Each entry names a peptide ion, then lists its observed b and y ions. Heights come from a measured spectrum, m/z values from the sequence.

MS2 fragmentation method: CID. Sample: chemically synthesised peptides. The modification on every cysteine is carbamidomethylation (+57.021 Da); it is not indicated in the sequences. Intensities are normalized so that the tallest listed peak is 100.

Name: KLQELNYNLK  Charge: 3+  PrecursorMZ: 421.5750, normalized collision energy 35
147.113	8	y1
185.626	1	b3^2
242.186	8	b2
250.147	6	b4^2
260.197	8	y2
269.155	9	y4^2
306.689	59	b5^2
326.177	29	y5^2
363.711	31	b6^2
370.245	16	b3
374.240	20	y3
382.719	12	y6^2
445.243	11	b7^2
447.240	17	y7^2
499.287	92	b4
502.264	11	b8^2
511.269	4	y8^2
537.303	58	y4
558.806	12	b9^2
567.811	11	y9^2
612.372	14	b5
651.346	100	y5
726.414	5	b6
764.430	1	y6
889.478	1	b7
1003.521	1	b8

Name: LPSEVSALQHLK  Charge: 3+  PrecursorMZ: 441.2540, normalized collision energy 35
130.602	1	y2^2
147.113	1	y1
199.132	1	y3^2
211.144	5	b2
260.197	2	y2
263.161	1	y4^2
298.176	1	b3
319.703	2	y5^2
355.221	2	y6^2
397.256	4	y3
398.737	2	y7^2
427.219	1	b4
448.272	3	y8^2
512.793	2	y9^2
525.314	6	y4
526.287	3	b5
531.783	5	b10^2
556.309	27	y10^2
588.325	3	b11^2
604.835	100	y11^2
613.319	1	b6
638.398	3	y5
684.356	4	b7
709.436	2	y6
796.468	2	y7
797.440	1	b8
895.536	1	y8
925.499	1	b9
1024.579	1	y9
1062.558	1	b10
1111.611	1	y10

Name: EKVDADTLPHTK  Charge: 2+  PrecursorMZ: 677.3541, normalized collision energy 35
248.160	9	y2
258.145	7	b2
329.656	2	b6^2
357.213	23	b3
380.180	1	b7^2
385.219	4	y3
406.219	1	y7^2
472.240	15	b4
482.272	100	y4
499.251	3	y9^2
543.277	6	b5
553.777	6	b10^2
595.356	23	y5
604.301	13	b11^2
612.833	26	y11^2
658.304	19	b6
696.404	34	y6
759.352	5	b7
811.431	33	y7
872.436	39	b8
882.468	37	y8
969.489	2	b9
997.495	56	y9
1096.563	58	y10
1106.548	9	b10
1207.595	6	b11

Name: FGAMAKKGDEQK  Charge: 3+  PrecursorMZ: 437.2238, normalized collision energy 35
138.089	1	y2^2
147.113	3	y1
205.097	20	b2
260.124	1	y4^2
275.171	8	y2
276.134	11	b3
288.635	1	y5^2
352.682	5	y6^2
367.705	3	b7^2
396.215	2	b8^2
404.214	5	y3
407.175	3	b4
416.730	7	y7^2
452.248	13	y8^2
453.729	7	b9^2
478.212	2	b5
517.769	25	y9^2
518.250	37	b10^2
553.287	48	y10^2
576.262	13	y5
581.798	100	y11^2
582.279	70	b11^2
606.307	1	b6
704.357	4	y6
734.402	1	b7
791.423	1	b8
832.452	1	y7
903.489	1	y8
906.450	1	b9
1034.530	1	y9
1035.493	1	b10

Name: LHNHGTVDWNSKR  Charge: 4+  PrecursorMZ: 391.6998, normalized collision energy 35
152.111	1	y2^2
168.089	1	b4^3
175.119	13	y1
183.100	1	b3^2
187.096	3	b5^3
195.627	5	y3^2
251.150	40	b2
251.630	40	b4^2
269.137	1	y6^3
280.140	10	b5^2
292.144	1	b8^3
302.159	28	y7^3
303.214	7	y2
330.664	10	b6^2
335.842	1	y8^3
345.688	94	y5^2
354.170	4	b9^3
354.849	14	y9^3
365.193	12	b3
380.198	73	b7^2
390.246	1	y3
400.535	6	y10^3
403.201	15	y6^2
421.195	11	b11^3
437.712	65	b8^2
452.735	40	y7^2
484.236	100	y12^3
502.252	28	b4
503.259	62	y8^2
504.289	15	y4
530.752	12	b9^2
531.770	40	y9^2
559.274	3	b5
587.773	4	b10^2
600.299	4	y10^2
657.321	2	y11^2
660.321	1	b6
690.368	3	y5
695.337	1	b12^2
759.390	1	b7
805.395	2	y6
874.417	1	b8
904.464	1	y7
1062.533	1	y9

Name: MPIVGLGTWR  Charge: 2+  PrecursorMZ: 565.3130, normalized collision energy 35
175.119	1	y1
229.101	4	b2
342.185	34	b3
361.198	4	y2
394.724	1	y7^2
441.253	28	b4
451.266	8	y8^2
462.246	7	y3
498.274	8	b5
499.793	68	y9^2
519.267	32	y4
611.359	14	b6
632.352	12	y5
668.380	4	b7
689.373	100	y6
769.428	4	b8
788.441	47	y7
901.525	23	y8
955.507	1	b9
998.578	16	y9

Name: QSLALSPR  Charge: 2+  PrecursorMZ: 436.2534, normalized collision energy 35
175.119	1	y1
216.098	5	b2
272.166	15	y5^2
272.172	15	y2
328.708	6	y6^2
329.182	6	b3
359.204	100	y3
372.224	1	y7^2
400.219	4	b4
472.288	27	y4
513.303	3	b5
543.325	14	y5
600.335	1	b6
656.409	10	y6
697.388	1	b7
743.441	1	y7

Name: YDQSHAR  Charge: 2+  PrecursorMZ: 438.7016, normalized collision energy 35
175.119	21	y1
246.156	35	y2
279.098	37	b2
299.656	67	y5^2
316.127	2	b5^2
357.170	50	y6^2
383.215	41	y3
407.156	39	b3
470.247	100	y4
494.188	9	b4
598.306	62	y5
631.247	13	b5
702.284	16	b6
713.333	27	y6

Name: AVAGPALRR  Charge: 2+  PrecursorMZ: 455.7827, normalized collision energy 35
171.113	18	b2
175.119	32	y1
242.150	5	b3
258.174	1	y4^2
299.171	5	b4
306.701	20	y5^2
331.220	3	y2
335.211	40	y6^2
370.730	100	y7^2
396.224	2	b5
420.264	16	y8^2
444.304	7	y3
467.261	2	b6
515.341	3	y4
580.345	2	b7
612.394	12	y5
669.415	10	y6
736.446	37	b8
740.453	14	y7
839.521	1	y8

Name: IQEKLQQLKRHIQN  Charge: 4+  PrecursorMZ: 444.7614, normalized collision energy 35
133.061	3	y1
223.126	1	y5^3
242.150	14	b2
250.147	1	b4^2
256.135	1	y4^2
261.119	2	y2
303.519	1	y7^3
306.689	1	b5^2
334.185	2	y5^2
346.205	1	y8^3
370.561	1	b9^3
370.719	1	b6^2
371.193	2	b3
374.203	1	y3
398.233	1	y6^2
422.594	6	b10^3
434.748	1	b7^2
454.775	1	y7^2
468.281	6	b11^3
469.284	7	y11^3
491.290	1	b8^2
499.287	6	b4
518.804	4	y8^2
555.338	100	b9^2
582.833	3	y9^2
612.372	1	b5
633.388	1	b10^2
639.375	9	y10^2
667.363	1	y5
701.917	5	b11^2
703.423	3	y11^2
740.430	1	b6
758.460	2	b12^2
767.944	1	y12^2
795.458	1	y6
868.489	1	b7
908.542	1	y7
981.573	1	b8

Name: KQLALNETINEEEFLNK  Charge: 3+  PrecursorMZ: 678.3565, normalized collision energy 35
257.161	1	b2
261.156	29	y2
261.158	29	y4^2
334.708	1	b6^2
370.245	5	b3
374.240	25	y3
399.229	6	b7^2
441.282	24	b4
449.753	12	b8^2
454.722	4	y7^2
506.295	32	b9^2
511.743	44	y8^2
521.308	39	y4
554.366	35	b5
563.317	28	b10^2
568.285	23	y9^2
618.809	35	y10^2
627.838	65	b11^2
650.351	34	y5
668.409	9	b6
683.330	7	y11^2
692.359	15	b12^2
740.352	10	y12^2
756.881	49	b13^2
779.393	62	y6
796.894	6	y13^2
797.452	22	b7
830.415	46	b14^2
832.412	5	y14^2
886.957	77	b15^2
888.954	5	y15^2
898.499	27	b8
908.436	32	y7
943.978	79	b16^2
952.984	3	y16^2
1011.583	41	b9
1022.479	100	y8
1125.626	5	b10
1135.563	10	y9
1236.611	2	y10
1254.669	1	b11
1365.653	1	y11
1383.711	1	b12
1479.696	1	y12
1512.754	1	b13
1659.822	1	b14